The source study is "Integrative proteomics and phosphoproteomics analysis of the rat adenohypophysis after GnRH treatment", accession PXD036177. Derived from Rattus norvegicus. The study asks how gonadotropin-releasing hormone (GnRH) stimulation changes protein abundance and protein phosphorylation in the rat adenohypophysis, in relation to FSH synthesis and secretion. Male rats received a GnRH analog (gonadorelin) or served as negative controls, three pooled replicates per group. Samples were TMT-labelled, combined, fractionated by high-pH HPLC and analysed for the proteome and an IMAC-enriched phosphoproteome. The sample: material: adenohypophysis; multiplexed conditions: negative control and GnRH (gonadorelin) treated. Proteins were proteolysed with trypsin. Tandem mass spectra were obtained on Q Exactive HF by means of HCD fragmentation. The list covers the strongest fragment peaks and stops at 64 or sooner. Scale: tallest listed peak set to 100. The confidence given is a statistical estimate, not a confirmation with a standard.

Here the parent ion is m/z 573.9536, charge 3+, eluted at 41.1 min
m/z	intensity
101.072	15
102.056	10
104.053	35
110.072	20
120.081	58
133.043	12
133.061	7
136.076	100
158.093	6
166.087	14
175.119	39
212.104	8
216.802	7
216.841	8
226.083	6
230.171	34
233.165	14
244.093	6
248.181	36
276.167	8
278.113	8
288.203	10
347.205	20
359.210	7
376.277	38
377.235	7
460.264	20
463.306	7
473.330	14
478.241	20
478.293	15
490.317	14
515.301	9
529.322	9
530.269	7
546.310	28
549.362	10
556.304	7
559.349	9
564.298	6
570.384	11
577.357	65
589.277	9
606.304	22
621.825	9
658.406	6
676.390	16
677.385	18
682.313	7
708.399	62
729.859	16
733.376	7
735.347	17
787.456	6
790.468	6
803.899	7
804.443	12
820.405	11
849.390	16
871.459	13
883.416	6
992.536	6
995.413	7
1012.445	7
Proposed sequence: [+229.1629]-FTVMYNEQMATR - 0.99
Mods: a TMT 6/10/11-plex tag on the N-terminus | Theoretical neutral mass: 1718.8323 Da | Precursor mass error: +3.9 ppm | Explained intensity: 58% | Backbone bonds with an ion: 11 of 11 | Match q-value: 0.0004
Interpreted peaks:
175.12: y1
276.17: y2
347.21: y3
478.24: y4
606.30: y5
735.35: y6
849.39: y7
1012.45: y8
377.24: b1
478.29: b2
577.36: b3
708.40: b4
871.46: b5
158.09: y1-NH3
589.28: y5-NH3
559.35: b3-H2O
549.36: a3
226.08: internal-NE-H2O
244.09: internal-NE
278.11: internal-YN
101.07: imm Q
102.06: imm E
104.05: imm M
120.08: imm F
136.08: imm Y
230.17: whole tag